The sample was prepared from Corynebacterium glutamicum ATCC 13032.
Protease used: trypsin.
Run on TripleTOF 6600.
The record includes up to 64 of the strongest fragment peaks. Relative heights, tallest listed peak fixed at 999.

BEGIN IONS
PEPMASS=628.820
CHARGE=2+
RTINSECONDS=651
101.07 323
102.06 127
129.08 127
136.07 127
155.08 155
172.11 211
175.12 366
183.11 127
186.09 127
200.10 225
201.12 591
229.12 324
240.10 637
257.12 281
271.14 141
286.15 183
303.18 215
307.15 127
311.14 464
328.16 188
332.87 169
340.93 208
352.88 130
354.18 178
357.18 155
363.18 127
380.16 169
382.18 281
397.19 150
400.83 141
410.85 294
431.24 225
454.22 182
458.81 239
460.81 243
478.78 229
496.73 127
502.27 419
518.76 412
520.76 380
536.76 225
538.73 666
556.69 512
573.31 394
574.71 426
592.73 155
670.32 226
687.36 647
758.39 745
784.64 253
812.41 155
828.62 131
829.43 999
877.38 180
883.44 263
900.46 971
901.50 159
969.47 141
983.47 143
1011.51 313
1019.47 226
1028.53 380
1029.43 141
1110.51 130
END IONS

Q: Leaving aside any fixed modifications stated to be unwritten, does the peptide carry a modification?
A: No.

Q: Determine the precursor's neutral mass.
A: M = (m/z − 1.00728) × 2 = 1255.625 Da.

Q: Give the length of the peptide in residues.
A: The peptide is 12 residues long.

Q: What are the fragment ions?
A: 175.12 y1, 303.18 y2, 431.24 y3, 502.27 y4, 573.31 y5, 687.36 y6, 758.39 y7, 829.43 y8, 900.46 y9, 1028.53 y10, 229.12 b2, 286.15 y2-NH3, 670.32 y6-NH3, 812.41 y8-NH3, 883.44 y9-NH3, 1011.51 y10-NH3, 201.12 a2, 200.10 internal-QA, 257.12 internal-QQ, 101.07 Imm-Q

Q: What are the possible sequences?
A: VEQAAANAAQQR (confidence 99%)

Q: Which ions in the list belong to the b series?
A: b2.

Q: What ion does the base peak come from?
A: The peak at m/z 829.43 belongs to y8, i.e. the last 8 residues (AANAAQQR), charge 1+.